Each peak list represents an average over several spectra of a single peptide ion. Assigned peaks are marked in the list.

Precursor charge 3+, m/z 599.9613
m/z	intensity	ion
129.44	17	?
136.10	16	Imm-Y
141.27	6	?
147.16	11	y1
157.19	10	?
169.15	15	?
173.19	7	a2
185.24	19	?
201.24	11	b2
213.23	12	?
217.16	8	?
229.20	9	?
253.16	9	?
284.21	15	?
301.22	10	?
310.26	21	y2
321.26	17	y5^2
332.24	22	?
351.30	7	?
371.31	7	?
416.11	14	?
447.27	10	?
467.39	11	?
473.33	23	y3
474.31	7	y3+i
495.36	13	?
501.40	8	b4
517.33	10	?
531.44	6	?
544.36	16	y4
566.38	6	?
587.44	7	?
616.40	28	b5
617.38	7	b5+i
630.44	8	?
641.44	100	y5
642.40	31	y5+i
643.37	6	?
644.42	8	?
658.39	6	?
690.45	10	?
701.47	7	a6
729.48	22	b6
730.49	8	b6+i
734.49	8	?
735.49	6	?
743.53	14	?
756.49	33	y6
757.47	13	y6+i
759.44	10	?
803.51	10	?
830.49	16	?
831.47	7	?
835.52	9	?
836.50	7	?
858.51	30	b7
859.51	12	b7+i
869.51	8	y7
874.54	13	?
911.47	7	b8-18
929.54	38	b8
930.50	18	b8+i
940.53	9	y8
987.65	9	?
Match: VTYHDIEAIDPAYYK
Est. probability: 0.99
Modifications: none
Intensity explained: 57%
Cleavages seen: 12 of 14
Order not shown by the fragments: V1-T2, Y3-H4

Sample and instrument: Taxon: Zea mays. The method of fragmentation was HCD. Fragments were measured at unit resolution, so match them within 0.5 m/z.